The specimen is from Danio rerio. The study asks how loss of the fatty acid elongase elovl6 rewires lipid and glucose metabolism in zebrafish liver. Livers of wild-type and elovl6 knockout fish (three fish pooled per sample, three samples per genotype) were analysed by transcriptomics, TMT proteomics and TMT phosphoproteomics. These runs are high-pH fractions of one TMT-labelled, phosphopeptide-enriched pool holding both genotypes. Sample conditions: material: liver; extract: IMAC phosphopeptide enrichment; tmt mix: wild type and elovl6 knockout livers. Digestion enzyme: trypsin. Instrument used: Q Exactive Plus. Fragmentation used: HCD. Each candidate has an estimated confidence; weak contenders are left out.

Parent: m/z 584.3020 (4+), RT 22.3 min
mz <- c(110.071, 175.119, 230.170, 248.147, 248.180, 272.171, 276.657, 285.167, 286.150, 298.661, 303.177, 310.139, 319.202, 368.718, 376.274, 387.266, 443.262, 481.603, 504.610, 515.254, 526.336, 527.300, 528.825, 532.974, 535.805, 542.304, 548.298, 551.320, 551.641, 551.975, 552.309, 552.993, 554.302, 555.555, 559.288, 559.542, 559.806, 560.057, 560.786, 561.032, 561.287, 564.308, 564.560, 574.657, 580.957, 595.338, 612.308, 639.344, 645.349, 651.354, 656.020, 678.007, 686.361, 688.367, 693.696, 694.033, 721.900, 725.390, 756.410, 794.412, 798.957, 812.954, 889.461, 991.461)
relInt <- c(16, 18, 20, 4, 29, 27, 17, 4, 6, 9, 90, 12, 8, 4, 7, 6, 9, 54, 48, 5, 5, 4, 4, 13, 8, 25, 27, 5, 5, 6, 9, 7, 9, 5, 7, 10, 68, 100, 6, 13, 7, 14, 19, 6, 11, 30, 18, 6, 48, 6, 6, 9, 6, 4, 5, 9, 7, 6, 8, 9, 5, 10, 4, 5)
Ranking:
- (+229.16)-VSK(+229.16)PGERDDS(+79.97)LPPDQR | confident, 99%
Modifications: a TMT 6/10/11-plex tag on the N-terminus, a TMT 6/10/11-plex tag on K3 and phosphorylation on S10; Formula: C90[13C]8H163N26[15N]2O35P; Calculated mass: 2333.1782 Da; Precursor error: +0.3 ppm; Source protein: Calpastatin (cast, A0A8M3ALB2); Measured neutral mass: 2333.179 Da; Order not shown by the fragments: V1-K3, P4-E6, R7-D8, P13-D14
Marked peaks: y1 = 175.119 | y2 = 303.177 | y4 = 515.254 | y5 = 612.308 | y6 = 725.390 | b3^2+ = 387.266 | b6^2+ = 528.825 | b8^3+ = 443.262 | b9^2+ = 721.900 | b9^3+ = 481.603 | b14^3+ = 678.007 | y2-H2O = 285.167 | y2-NH3 = 286.150 | y7-H3PO4 = 794.412 | b10-H3PO4^2+ = 756.410 | b11-H3PO4^2+ = 812.954 | prec-H3PO4^4+ = 559.806 | PPD internal = 310.139 | intact tag = 230.170 | prec-H3PO4^4+ isotope = 560.057